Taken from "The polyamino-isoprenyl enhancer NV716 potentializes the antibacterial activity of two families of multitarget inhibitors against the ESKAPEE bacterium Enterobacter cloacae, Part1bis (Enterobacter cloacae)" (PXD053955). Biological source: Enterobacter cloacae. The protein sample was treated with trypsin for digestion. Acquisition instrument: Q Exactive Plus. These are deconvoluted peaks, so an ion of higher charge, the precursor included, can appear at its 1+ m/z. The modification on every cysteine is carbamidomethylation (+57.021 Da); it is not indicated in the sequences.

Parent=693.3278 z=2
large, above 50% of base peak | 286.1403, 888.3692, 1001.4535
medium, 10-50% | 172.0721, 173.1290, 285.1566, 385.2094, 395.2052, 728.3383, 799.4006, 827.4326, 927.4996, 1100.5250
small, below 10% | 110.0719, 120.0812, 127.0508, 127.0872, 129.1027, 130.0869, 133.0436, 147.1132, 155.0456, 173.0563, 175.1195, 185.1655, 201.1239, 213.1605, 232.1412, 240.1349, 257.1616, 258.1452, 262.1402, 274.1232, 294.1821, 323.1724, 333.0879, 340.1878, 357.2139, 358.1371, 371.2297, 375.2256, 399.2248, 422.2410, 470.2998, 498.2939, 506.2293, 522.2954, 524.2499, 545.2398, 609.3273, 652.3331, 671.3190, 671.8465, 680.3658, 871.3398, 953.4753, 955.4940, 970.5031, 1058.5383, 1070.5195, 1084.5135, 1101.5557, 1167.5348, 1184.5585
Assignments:
175.12 → y1
232.14 → y2
395.21 → y3
524.25 → y4
671.32 → y5
728.34 → y6
888.37 → y7
1001.45 → y8
1100.53 → y9
173.06 → b2
286.14 → b3
385.21 → b4
498.29 → b5
871.34 → y7-NH3
155.05 → b2-H2O
258.15 → a3
357.21 → a4
470.30 → a5
185.17 → internal IV-CO
213.16 → internal IV
274.12 → internal LC
120.08 → immonium F
133.04 → immonium C(cam)
Peptide matches:
  GDIVLCGFEYGR, 99%
Modifications: only the fixed ones
Calculated monoisotopic mass: 1384.6445 Da
Neutral mass: 1384.641 Da